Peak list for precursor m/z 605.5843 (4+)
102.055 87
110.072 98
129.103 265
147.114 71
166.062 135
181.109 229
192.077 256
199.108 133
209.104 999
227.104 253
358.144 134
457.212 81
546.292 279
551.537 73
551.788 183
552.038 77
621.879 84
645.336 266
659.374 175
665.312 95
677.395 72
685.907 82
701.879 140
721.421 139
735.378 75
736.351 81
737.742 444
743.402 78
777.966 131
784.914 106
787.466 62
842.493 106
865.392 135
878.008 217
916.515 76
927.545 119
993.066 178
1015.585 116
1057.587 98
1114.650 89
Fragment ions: y(1) at 147.114, y(6) at 546.292, y(7) at 659.374, y(8) at 787.466, y(9) at 916.515, y(10) at 1015.585, y(11) at 1114.650, y(12)(2+) at 621.879, y(13)(2+) at 685.907, y(14)(2+) at 721.421, y(15)(2+) at 777.966, y(16)(2+) at 842.493, y(17)(2+) at 878.008, y(18)(2+) at 927.545, y(19)(2+) at 993.066, y(20)(2+) at 1057.587, y(21)(3+) at 737.742, b(2) at 209.104, b(6) at 665.312, b(7) at 736.351, b(8) at 865.392, y(1)-H2O at 129.103, y(13)-NH3(2+) at 677.395, b(14)-H2O(2+) at 743.402, a(2) at 181.109, internal PE-CO at 199.108, internal PE at 227.104, internal PEM at 358.144, internal PEMV at 457.212, imm(E) at 102.055, imm(H) at 110.072
Call: AHPEMVAELAQKVVEKIGAEAAK, near certain, 99%
PTMs: none | Chemical formula: C106H179N29O33S | Monoisotopic mass: 2418.2941 Da | Intensity explained: 80% | Cleavages seen: 17 of 22 | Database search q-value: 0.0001 | Protein: Protein RecA (recA, A0A1M6KZH3) | Order not shown by the fragments: A1-H2, G18-A22

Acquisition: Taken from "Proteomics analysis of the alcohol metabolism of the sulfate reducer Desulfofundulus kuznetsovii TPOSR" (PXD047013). The sample is from Desulfofundulus sp. TPOSR. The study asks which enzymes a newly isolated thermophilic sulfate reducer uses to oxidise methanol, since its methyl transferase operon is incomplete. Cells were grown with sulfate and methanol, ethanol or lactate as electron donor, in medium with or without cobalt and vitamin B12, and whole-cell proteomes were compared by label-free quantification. Sample details: strain: TPOSR (DSM 110707); genome: GCF_011393055.1; material: cells; treatment: lactate (20 mM) as electron donor; time: mid-exponential phase. For digestion, trypsin was used. Fragmentation: HCD; instrument: Orbitrap Exploris 480.